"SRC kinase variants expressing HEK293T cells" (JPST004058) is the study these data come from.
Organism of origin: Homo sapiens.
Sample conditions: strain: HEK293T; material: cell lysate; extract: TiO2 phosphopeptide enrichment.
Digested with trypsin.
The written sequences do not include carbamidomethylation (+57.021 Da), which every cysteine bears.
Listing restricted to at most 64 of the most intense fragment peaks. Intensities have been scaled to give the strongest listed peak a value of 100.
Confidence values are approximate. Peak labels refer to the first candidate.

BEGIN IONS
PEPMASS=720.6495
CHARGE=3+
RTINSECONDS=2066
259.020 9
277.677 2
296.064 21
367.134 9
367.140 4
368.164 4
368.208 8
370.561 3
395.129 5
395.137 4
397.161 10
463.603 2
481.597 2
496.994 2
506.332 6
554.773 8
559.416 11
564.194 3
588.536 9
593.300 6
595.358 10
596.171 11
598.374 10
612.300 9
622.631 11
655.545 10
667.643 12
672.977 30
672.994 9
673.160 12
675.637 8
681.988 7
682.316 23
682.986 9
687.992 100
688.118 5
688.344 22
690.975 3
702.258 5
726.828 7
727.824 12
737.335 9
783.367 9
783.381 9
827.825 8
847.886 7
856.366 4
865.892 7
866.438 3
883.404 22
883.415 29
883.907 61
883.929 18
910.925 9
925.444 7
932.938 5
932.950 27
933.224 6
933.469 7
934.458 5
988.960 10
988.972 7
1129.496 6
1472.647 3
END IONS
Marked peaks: y(4) = 506.332; y(9)²⁺ = 554.773; y(10)²⁺ = 612.300; y(12)²⁺ = 726.828; y(13)²⁺ = 783.367; y(14)²⁺ = 847.886; y(15)²⁺ = 883.415; y(16)²⁺ = 932.950; b(2) = 296.064; b(3) = 395.129; b(14)²⁺ = 827.825; a(3) = 367.140; precursor-H3PO4³⁺ = 687.992
Best hit: S(+79.97)QVAELNDDDKDDEIVFK
Reliability: highly likely
Competing matches: nothing close
Modified residues: phosphorylation on S1; Chemical formula: C88H139N22O39P; Share of listed intensity explained: 33%; Backbone bonds with an ion: 8 of 17; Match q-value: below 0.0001; Taxon: Homo sapiens; Neutral mass: 2158.927 Da; Order not shown by the fragments: S1-Q2, N7-D8, D10-E14, I15-K18